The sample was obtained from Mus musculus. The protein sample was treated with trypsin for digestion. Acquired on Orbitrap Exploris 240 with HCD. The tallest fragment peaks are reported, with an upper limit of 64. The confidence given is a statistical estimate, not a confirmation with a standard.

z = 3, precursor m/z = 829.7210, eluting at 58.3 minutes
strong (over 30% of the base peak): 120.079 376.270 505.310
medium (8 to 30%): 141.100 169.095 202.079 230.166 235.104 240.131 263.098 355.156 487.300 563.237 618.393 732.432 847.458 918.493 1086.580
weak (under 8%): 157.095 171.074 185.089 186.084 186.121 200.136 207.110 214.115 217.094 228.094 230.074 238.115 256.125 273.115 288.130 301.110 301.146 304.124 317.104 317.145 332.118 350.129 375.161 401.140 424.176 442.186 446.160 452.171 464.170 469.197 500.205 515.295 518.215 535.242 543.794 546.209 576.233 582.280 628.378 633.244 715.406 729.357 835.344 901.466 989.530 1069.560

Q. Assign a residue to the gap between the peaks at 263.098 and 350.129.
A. Difference 87.031, in line with serine (S) (residue mass 87.032).

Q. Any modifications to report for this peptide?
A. Reportable modification: yes; a TMT 6/10/11-plex tag on K22.

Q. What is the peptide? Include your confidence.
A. FDSNVSGQSSFGTSPAADNIEK(+229.16)
Match confidence: 99%

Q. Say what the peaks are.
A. y2 505.310, y1 376.270, imm(F) 120.079, y3 618.393, y4 732.432, y5 847.458, tag ion 230.166, int. PA 169.095, int. PAAD 355.156, y6 918.493, int. PA-CO 141.100, y8 1086.580, y2-H2O 487.300, b2 263.098, int. SN 202.079, b5 563.237, int. PAA 240.131, a2 235.104, int. PAADN 469.197, int. SPA 256.125, y7 989.530, b4 464.170, int. SP 185.089, a5 535.242, y4-NH3 715.406, y8^2 543.794, int. DN 230.074, b3 350.129, y6-NH3 901.466, int. SGQ 273.115, b5-NH3 546.209, b4-H2O 446.160, int. SNV 301.146, y8-NH3 1069.560, int. ADN 301.110, int. SPA-H2O 238.115, b8 835.344, b6-NH3 633.244, int. GQ 186.084, int. NV-CO 186.121, b3-H2O 332.118, int. DSN 317.104, int. NV 214.115, int. PAADNI 582.280, int. SP-CO 157.095

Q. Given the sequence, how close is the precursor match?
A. Error -14.2 ppm vs. calculated m/z 829.7327.

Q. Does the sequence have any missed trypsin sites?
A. It has none.

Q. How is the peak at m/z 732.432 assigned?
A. The peak at m/z 732.432 is assigned to y4, which represents the last 4 residues (NIEK), charge 1+.